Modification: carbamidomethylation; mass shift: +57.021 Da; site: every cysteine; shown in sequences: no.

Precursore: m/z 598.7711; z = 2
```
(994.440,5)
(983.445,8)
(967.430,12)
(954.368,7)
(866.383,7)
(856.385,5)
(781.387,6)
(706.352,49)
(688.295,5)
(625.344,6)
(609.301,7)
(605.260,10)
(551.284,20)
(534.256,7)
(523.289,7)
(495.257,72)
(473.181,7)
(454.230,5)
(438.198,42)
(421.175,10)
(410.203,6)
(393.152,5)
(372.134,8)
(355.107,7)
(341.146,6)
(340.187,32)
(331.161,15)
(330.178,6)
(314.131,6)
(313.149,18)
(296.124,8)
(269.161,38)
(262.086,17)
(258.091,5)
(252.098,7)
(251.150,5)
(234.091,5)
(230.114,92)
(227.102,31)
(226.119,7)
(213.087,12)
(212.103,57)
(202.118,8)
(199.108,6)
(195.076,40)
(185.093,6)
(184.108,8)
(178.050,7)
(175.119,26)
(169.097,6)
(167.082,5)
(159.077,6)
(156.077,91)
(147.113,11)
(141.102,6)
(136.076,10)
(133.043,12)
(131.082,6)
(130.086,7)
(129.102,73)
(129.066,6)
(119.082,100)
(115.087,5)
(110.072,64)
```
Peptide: TQTCPNPEIH - secure
Modifications: only the fixed ones
Monoisotopic mass: 1195.5292 Da
Precursor error: -1.3 ppm
Matched intensity: 62%
Cleavages seen: 7 of 9
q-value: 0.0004
Measured neutral mass: 1195.528 Da
Specificity: one end was not made by the enzyme
Explained peaks: 156.077 y1; 269.161 y2; 495.257 y4; 609.301 y5; 706.352 y6; 866.383 y7; 967.430 y8; 230.114 b2; 331.161 b3; 251.150 y2-H2O; 212.103 b2-H2O; 213.087 b2-NH3; 313.149 b3-H2O; 314.131 b3-NH3; 473.181 b4-H2O; 202.118 a2; 199.108 int PE-CO; 227.102 int PE; 234.091 int TC-CO; 258.091 int CP; 262.086 int TC; 340.187 int PEI; 341.146 int NPE; 372.134 int CPN; 438.198 int PNPE; 454.230 int NPEI; 551.284 int PNPEI; 110.072 immonium H; 133.043 immonium C(cam)

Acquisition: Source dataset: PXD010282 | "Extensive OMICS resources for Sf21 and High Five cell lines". Organisms in this study: Spodoptera frugiperda and Trichoplusia ni. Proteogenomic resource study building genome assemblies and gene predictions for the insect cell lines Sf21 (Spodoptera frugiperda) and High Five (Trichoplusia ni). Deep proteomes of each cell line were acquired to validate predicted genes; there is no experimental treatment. Conditions of this sample: strain: Sf21; material: cells; extract: tryptic peptides, high pH reversed-phase prefractionated; method: MaxQuant Andromeda peak list, HCD FTMS. Enzyme: trypsin. Peaks come from MaxQuant's processed lists, in which most multiply charged fragments are given as 1+.